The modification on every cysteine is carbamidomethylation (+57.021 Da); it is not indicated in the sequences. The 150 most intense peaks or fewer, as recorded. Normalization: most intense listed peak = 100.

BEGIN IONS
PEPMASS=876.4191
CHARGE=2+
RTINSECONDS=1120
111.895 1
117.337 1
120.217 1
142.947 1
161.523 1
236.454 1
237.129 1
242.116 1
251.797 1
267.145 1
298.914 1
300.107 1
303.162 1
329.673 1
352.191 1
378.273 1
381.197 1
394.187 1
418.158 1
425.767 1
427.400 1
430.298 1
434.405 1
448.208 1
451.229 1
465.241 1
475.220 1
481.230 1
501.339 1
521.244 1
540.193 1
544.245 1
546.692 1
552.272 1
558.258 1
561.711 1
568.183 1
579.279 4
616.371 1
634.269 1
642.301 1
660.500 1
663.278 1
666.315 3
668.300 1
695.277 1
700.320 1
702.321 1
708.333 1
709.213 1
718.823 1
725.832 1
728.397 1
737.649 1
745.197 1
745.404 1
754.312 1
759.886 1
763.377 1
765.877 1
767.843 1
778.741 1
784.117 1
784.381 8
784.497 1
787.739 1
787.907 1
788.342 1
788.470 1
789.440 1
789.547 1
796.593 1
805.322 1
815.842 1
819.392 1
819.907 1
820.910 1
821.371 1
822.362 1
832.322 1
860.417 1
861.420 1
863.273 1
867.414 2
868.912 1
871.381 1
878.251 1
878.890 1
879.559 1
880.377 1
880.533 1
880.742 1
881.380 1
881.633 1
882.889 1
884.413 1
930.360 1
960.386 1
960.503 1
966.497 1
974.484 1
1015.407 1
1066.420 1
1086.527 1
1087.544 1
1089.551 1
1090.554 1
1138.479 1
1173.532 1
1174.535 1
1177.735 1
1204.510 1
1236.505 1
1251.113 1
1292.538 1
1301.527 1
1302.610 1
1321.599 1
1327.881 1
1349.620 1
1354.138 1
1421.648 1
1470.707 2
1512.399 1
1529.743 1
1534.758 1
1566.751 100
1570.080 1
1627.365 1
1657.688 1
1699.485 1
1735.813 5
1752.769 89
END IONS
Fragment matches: 430.30 y4; 451.23 b5; 501.34 y5; 579.28 b6; 642.30 y12-H2O(2+); 666.32 b7; 745.40 y7; 819.39 y16(2+); 867.41 parent-H2O(2+); 1086.53 y10; 1566.75 y15
Top candidate: NAPPAQSPEDEDALVAK [probable]
Modified residues: none | Formula: C74H118N20O29 | Calculated monoisotopic mass: 1750.8374 Da | Matched intensity: 43% | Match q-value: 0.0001 | Protein match: Uncharacterized protein (PDIGIT_LOCUS9722, A0A9W4XM29) | Location: 730-746 | Taxon: Periconia digitata

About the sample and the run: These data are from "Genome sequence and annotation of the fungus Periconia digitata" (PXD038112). The sample was prepared from Periconia digitata. Conditions of this sample: strain: Y3 (CNCM I-4278); material: mycelium. Proteolysis was carried out with trypsin. Measurements were performed with timsTOF Pro as the instrument.